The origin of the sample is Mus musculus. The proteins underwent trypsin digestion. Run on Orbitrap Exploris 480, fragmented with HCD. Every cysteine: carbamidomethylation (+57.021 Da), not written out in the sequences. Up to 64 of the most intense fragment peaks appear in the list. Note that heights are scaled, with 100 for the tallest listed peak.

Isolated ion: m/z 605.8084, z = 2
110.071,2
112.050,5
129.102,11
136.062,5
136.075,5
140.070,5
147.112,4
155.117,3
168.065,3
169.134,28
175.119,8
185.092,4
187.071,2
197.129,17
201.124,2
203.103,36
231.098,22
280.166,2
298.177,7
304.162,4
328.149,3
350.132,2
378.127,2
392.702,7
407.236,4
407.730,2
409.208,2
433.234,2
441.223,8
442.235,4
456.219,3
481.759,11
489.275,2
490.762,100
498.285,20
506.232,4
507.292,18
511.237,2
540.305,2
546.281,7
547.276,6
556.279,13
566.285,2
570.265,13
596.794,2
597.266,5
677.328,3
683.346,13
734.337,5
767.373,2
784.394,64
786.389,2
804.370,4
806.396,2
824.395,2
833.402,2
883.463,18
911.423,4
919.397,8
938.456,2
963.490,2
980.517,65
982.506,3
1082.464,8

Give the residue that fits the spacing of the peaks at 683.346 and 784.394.
The two peaks differ by 101.048; this matches threonine (T), residue mass 101.048.

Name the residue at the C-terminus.
R = arginine.

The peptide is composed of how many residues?
10 residues.

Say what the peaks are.
| m/z | ion |
|---|---|
| 110.071 | immonium H |
| 169.134 | internal PV-CO |
| 175.119 | y1 |
| 197.129 | internal PV |
| 201.124 | internal VT |
| 203.103 | a2 |
| 231.098 | b2 |
| 280.166 | internal PVT-H2O |
| 298.177 | internal PVT |
| 304.162 | y2 |
| 328.149 | b3 |
| 392.702 | y6²⁺ |
| 409.208 | b4-H2O |
| 433.234 | y7-H2O²⁺ |
| 441.223 | y3 |
| 442.235 | y7²⁺ |
| 481.759 | y8-H2O²⁺ |
| 490.762 | y8²⁺ |
| 540.305 | internal PVTLE |
| 546.281 | y9-H2O²⁺ |
| 570.265 | y4 |
| 683.346 | y5 |
| 767.373 | y6-NH3 |
| 784.394 | y6 |
| 883.463 | y7 |
| 963.490 | y8-NH3 |
| 980.517 | y8 |

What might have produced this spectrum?
TEPVTLEHER (near certain, 99%)

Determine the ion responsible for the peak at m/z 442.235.
m/z 442.235 is assigned as y7²⁺, that is, the last 7 residues (VTLEHER), charge 2+.

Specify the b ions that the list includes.
b2 and b3.